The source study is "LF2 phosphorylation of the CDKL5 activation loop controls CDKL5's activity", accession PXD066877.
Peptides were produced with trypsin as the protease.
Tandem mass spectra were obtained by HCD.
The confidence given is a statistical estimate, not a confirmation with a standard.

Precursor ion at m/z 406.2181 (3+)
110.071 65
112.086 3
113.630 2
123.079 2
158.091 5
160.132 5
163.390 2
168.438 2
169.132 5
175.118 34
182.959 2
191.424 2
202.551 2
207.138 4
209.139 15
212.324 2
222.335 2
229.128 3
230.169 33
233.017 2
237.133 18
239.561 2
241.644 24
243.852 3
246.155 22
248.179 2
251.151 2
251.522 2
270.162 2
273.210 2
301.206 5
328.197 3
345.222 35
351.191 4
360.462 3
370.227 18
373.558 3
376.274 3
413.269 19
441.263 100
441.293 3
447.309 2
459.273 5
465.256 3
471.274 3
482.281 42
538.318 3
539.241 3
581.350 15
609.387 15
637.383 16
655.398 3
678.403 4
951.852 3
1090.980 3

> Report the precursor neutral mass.
Mass (neutral) 1215.632 Da, computed as (m/z − 1.00728) × 3.

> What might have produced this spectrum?
[TMT6plex]-AS[Phospho]APVHVAR, probability 0.99

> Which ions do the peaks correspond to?
175.118 y1 +R | 246.155 y2 +A | 345.222 y3 +V | 482.281 y4 +H | 241.644 y4++ | 581.350 y5 +V | 678.403 y6 +P | 301.206 b1 +[TMT6plex]-A | 539.241 b3 +S[Phospho]A | 158.091 y1-NH3 | 229.128 y2-NH3 | 328.197 y3-NH3 | 465.256 y4-NH3 | 370.227 b2-H3PO4 | 441.263 b3-H3PO4 | 538.318 b4-H3PO4 | 637.383 b5-H3PO4 | 273.210 a1 | 373.558 parent-H3PO4+++ | 209.139 int. VH-CO | 237.133 int. VH | 110.071 immonium H | 112.086 immonium R-NH3 | 230.169 whole tag